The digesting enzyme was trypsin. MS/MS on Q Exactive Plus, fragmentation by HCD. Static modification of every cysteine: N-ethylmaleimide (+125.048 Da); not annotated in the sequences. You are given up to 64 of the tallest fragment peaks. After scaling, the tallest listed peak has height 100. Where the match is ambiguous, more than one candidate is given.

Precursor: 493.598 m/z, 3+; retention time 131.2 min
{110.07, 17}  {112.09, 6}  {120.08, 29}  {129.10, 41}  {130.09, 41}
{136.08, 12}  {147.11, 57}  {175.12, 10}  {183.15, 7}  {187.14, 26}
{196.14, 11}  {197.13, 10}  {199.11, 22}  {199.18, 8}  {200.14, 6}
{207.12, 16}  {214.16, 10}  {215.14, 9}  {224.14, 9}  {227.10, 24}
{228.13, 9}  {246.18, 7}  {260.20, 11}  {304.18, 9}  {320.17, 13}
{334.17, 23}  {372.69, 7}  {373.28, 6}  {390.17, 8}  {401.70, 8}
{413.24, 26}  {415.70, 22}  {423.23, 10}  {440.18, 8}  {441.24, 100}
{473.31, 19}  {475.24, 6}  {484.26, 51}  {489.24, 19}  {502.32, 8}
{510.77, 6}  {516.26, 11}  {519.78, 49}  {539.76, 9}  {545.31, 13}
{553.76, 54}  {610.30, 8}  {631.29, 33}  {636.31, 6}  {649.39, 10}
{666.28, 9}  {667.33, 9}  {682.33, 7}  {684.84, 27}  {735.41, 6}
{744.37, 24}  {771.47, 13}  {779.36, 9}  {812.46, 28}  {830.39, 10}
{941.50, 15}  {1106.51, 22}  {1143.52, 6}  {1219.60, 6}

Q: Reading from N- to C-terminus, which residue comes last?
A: It is lysine (K).

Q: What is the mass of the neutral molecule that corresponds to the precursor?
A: The value is 1477.772 Da, the product of (m/z − 1.00728) and 3.

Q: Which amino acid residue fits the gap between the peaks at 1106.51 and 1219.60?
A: The gap comes to 113.09. The residue that fits is leucine or isoleucine (L/I), residue mass 113.08.

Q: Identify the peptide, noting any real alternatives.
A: RFHPEYFELIK
Estimated confidence: confident, 99%

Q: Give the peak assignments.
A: 147.11 -> y1 | 260.20 -> y2 | 373.28 -> y3 | 187.14 -> y3(2+) | 502.32 -> y4 | 649.39 -> y5 | 812.46 -> y6 | 941.50 -> y7 | 519.78 -> y8(2+) | 304.18 -> b2 | 441.24 -> b3 | 667.33 -> b5 | 334.17 -> b5(2+) | 830.39 -> b6 | 415.70 -> b6(2+) | 489.24 -> b7(2+) | 1106.51 -> b8 | 553.76 -> b8(2+) | 1219.60 -> b9 | 610.30 -> b9(2+) | 129.10 -> y1-18 | 130.09 -> y1-17 | 510.77 -> y8-18(2+) | 423.23 -> b3-18 | 413.24 -> a3 | 199.11 -> internal-PE-28 | 227.10 -> internal-PE | 390.17 -> internal-PEY | 440.18 -> internal-EYF | 666.28 -> internal-PEYFE | 779.36 -> internal-PEYFEL | 110.07 -> immonium H | 112.09 -> immonium R-17 | 120.08 -> immonium F | 136.08 -> immonium Y

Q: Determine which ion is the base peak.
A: mz=441.24; ion=b3; description=the first 3 residues (RFH), charge 1+

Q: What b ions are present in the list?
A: b2, b3, b5, b6, b7, b8 and b9.

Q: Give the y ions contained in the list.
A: y1, y2, y3, y4, y5, y6, y7 and y8.

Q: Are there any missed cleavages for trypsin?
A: 1: after R1.